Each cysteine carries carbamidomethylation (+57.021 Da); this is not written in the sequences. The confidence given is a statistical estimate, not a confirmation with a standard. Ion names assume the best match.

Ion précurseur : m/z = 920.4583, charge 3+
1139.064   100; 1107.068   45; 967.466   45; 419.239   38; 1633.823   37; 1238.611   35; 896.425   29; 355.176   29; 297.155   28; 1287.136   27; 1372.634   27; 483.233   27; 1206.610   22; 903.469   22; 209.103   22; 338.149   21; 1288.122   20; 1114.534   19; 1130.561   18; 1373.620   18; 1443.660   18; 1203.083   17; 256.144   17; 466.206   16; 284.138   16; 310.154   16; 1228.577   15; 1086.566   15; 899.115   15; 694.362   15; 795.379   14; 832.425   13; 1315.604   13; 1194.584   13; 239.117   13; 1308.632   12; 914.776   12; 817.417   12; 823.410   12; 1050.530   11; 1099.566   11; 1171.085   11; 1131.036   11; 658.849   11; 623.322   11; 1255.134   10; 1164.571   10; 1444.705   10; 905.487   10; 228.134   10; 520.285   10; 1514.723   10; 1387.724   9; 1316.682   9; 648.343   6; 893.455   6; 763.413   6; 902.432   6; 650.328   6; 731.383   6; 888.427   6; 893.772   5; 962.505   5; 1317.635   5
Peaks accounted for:
419.239  y3 +PFR
520.285  y4 +T
648.343  y5 +Q
795.379  y6 +M[Oxidation]
896.425  y7 +T
967.466  y8 +A
1114.534  y9 +F
1228.577  y10 +N
1315.604  y11 +S
1372.634  y12 +G
1443.660  y13 +A
1514.723  y14 +A
1139.064  y21^2
1203.083  y22^2 +Q
1238.611  y23^2 +A
1287.136  y24^2 +P
284.138  b2 +WP
355.176  b3 +A
483.233  b4 +Q
623.322  b11^2
1316.682  b12 +A
658.849  b12^2
1387.724  b13 +A
694.362  b13^2
823.410  b16^2 +GSN
731.383  y6-64
832.425  y7-64
903.469  y8-64
1050.530  y9-64
1164.571  y10-64
1308.632  y12-64
1107.068  y21-64^2
1130.561  y21-17^2
1171.085  y22-64^2
1194.584  y22-17^2
1206.610  y23-64^2
1255.134  y24-64^2
466.206  b4-17
1099.566  b10-18
650.328  b12-17^2
888.427  b17-17^2
256.144  a2
899.115  p-64^3
914.776  p-17^3
297.155  int(PAQ)
Suggested sequence: WPAQPVRPNAQAAGSNFATM[Oxidation]QTPFR, probability 0.99
Modifications: oxidation on M20; Monoisotopic mass: 2758.3398 Da; Precursor mass error: +4.8 ppm; Matched intensity: 78%; Bonds covered: 16 of 24; Protein: Polyadenylate-binding protein (100113726, A0A7M7J6Q0); Protein positions: 434-458; Organism: Nasonia vitripennis

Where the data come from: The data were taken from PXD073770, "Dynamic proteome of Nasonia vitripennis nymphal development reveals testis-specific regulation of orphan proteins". The sample material stems from Nasonia vitripennis. Cleavage enzyme: trypsin. Instrument = Q Exactive HF.